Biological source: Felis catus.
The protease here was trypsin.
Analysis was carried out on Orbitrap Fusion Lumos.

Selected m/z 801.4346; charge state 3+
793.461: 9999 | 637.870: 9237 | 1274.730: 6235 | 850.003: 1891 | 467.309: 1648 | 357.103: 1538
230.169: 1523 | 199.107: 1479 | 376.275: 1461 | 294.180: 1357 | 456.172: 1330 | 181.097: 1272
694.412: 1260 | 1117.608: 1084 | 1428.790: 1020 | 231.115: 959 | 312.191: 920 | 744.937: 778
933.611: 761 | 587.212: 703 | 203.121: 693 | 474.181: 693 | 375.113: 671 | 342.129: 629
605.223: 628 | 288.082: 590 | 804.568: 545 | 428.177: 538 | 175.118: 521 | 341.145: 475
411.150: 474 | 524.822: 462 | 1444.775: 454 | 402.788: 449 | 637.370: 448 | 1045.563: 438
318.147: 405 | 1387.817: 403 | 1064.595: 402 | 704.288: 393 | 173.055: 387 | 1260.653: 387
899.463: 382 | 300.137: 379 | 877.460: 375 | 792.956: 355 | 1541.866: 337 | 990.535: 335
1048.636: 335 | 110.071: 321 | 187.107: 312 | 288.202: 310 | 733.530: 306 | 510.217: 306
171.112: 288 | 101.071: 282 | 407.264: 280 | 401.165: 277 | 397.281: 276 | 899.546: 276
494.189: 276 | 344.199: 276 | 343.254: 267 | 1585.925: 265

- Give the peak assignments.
  171.112	int PT-CO
173.055	b2
181.097	int PT-H2O
187.107	int SV
199.107	int PT
203.121	int VM-CO
230.169	intact tag
231.115	int VM
288.082	b3
294.180	int LPT-H2O
300.137	int SVM-H2O
312.191	int LPT
318.147	int SVM
342.129	int PED
344.199	int MVL
357.103	b4-H2O
375.113	b4
376.275	y1
402.788	y3 2+
456.172	b5-H2O
467.309	y4 2+
474.181	b5
524.822	y5 2+
587.212	b6-H2O
605.223	b6
637.870	y7 2+
694.412	y8 2+
704.288	b7
733.530	y2
744.937	y9 2+
793.461	y10 2+
804.568	y3
850.003	y11 2+
899.463	int PEDEAK(tmt)
899.546	y12 2+
933.611	y4
1048.636	y5
1274.730	y7
1387.817	y8
1585.925	y10

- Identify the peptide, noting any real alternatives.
  DGDSVMVLPTIPEDEAK(tmt)K(tmt)
Chance of being right: 99%

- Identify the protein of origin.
  Peroxiredoxin-6 (PRDX6, A0ABI7WE97), residues 205 to 222.

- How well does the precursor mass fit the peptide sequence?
  m/z calculated: 801.4345. Resulting error: +0.1 ppm.